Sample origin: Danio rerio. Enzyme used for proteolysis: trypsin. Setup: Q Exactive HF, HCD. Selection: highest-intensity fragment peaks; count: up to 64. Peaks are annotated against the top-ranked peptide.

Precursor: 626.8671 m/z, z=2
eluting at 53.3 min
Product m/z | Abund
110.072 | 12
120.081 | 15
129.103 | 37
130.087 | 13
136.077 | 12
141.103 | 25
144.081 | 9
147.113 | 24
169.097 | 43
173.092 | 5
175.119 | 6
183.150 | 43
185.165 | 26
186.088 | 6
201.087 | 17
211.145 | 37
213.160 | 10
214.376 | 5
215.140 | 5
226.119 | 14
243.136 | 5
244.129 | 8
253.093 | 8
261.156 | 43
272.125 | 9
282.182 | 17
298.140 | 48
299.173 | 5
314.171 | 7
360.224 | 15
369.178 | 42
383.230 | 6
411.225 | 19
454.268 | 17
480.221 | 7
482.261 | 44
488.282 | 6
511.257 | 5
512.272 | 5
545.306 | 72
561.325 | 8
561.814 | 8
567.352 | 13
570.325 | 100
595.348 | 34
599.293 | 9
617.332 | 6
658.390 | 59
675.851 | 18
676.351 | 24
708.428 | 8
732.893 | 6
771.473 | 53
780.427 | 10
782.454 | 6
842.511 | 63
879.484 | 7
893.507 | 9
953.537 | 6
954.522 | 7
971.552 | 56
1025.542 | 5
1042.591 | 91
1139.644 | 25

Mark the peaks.
570.325: y11++; 1042.591: y10; 545.306: y5; 842.511: y8; 658.390: y6; 971.552: y9; 771.473: y7; 298.140: int. PAE; 482.261: b5; 169.097: int. PA; 261.156: y2; 183.150: a2; 369.178: int. PAEA; 211.145: b2; 129.103: y1-H2O; 595.348: b6; 1139.644: y11; 141.103: int. PA-CO; 147.113: y1; 411.225: b4; 201.087: int. AE; 282.182: b3; 454.268: a5; 360.224: y3; 567.352: a6; 130.087: y1-NH3; 272.125: int. AEA; 893.507: b9; 244.129: y2-NH3; 561.325: y11-H2O++; 708.428: b7; 561.814: y11-NH3++; 314.171: int. EAL; 954.522: y9-NH3; 383.230: a4; 953.537: y9-H2O; 186.088: int. GQ; 488.282: y4; 173.092: int. AE-CO; 299.173: int. LGQ

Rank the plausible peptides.
- LPAEALLGQVNK 99%

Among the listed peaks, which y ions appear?
y1, y2, y3, y4, y5, y6, y7, y8, y9, y10 and y11.

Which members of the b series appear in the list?
b2, b3, b4, b5, b6, b7 and b9.

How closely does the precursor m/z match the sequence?
The calculated m/z comes out at 626.8666, for an error of +0.8 ppm.